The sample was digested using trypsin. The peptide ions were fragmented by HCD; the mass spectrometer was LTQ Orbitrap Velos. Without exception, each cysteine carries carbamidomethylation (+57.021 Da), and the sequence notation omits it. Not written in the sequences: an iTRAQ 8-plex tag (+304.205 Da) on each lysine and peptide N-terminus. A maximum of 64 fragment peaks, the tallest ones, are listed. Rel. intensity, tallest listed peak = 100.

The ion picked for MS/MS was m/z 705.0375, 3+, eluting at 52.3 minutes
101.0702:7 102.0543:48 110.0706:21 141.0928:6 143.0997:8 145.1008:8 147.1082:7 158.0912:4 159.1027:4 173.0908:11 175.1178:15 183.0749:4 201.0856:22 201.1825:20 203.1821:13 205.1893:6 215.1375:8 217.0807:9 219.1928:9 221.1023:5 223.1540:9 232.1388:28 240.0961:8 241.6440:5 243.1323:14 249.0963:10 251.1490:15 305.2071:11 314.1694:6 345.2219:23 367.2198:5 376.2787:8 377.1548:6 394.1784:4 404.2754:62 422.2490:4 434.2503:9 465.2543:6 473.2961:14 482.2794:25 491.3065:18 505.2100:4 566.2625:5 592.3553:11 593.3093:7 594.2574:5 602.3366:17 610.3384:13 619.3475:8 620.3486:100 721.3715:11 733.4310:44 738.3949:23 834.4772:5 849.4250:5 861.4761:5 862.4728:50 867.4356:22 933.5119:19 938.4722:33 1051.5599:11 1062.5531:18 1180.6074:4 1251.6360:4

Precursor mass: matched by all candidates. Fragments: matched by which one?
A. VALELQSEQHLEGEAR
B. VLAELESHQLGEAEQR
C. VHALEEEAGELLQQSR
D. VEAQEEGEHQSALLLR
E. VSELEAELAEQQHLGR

VSELEAELAEQQHLGR, choice E. Compare the matched b and y ions: 2 for A, 3 for B, 3 for C, 4 for D and 19 for E.

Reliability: 90%
Annotation: 101.0702 [Imm-Q]; 102.0543 [Imm-E]; 110.0706 [Imm-H]; 158.0912 [y1-NH3]; 173.0908 [internal EA-CO]; 175.1178 [y1]; 183.0749 [internal EA-H2O]; 201.0856 [internal EA]; 215.1375 [internal EL-CO]; 217.0807 [internal SE]; 223.1540 [internal HL-CO]; 232.1388 [y2]; 241.6440 [y4²⁺]; 243.1323 [internal EL]; 251.1490 [internal HL]; 305.2071 [cleaved tag]; 314.1694 [internal LEA]; 345.2219 [y3]; 376.2787 [a1]; 394.1784 [internal QQH]; 404.2754 [b1]; 465.2543 [y4-NH3]; 473.2961 [b2-H2O]; 482.2794 [y4]; 491.3065 [b2]; 592.3553 [a3]; 593.3093 [y5-NH3]; 602.3366 [b3-H2O]; 610.3384 [y5]; 620.3486 [b3]; 721.3715 [y6-NH3]; 733.4310 [b4]; 738.3949 [y6]; 834.4772 [a5]; 849.4250 [y7-H2O]; 862.4728 [b5]; 867.4356 [y7]; 933.5119 [b6]; 938.4722 [y8]; 1051.5599 [y9]; 1062.5531 [b7]; 1180.6074 [y10]; 1251.6360 [y11]